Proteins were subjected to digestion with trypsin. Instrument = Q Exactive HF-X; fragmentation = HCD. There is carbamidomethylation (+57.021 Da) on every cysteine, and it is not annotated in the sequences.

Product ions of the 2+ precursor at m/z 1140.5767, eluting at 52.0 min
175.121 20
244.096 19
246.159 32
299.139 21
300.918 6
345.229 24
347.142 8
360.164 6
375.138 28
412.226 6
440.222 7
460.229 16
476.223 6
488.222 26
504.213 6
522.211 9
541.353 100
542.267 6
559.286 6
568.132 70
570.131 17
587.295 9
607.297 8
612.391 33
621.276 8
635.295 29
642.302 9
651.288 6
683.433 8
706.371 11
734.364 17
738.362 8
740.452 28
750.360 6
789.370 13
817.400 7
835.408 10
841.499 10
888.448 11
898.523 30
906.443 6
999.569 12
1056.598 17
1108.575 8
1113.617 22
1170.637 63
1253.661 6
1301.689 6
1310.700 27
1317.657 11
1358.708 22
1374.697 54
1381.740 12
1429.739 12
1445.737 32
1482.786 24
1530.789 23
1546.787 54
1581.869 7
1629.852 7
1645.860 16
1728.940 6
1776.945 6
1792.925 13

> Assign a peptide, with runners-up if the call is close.
GADMIFVTAGM[Oxidation]GGGTGTGAAPVVAR, 99%

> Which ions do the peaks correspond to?
175.121 [y1 +R], 246.159 [y2 +A], 345.229 [y3 +V], 541.353 [y5 +PV], 612.391 [y6 +A], 683.433 [y7 +A], 740.452 [y8 +G], 841.499 [y9 +T], 898.523 [y10 +G], 999.569 [y11 +T], 1056.598 [y12 +G], 1113.617 [y13 +G], 1170.637 [y14 +G], 1374.697 [y16 +GM[Oxidation]], 1445.737 [y17 +A], 1546.787 [y18 +T], 1645.860 [y19 +V], 1792.925 [y20 +F], 244.096 [b3 +GAD], 375.138 [b4 +M], 488.222 [b5 +I], 635.295 [b6 +F], 734.364 [b7 +V], 835.408 [b8 +T], 906.443 [b9 +A], 1310.700 [y16-CH4SO], 1381.740 [y17-CH4SO], 1482.786 [y18-CH4SO], 888.448 [y20-NH3++], 817.400 [b8-H2O], 347.142 [a4], 460.229 [a5], 607.297 [a6], 706.371 [a7], 1108.575 [precursor-CH4SO++], 360.164 [DMI internal]

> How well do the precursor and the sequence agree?
With a calculated m/z of 1140.5592, the error comes to +15.3 ppm.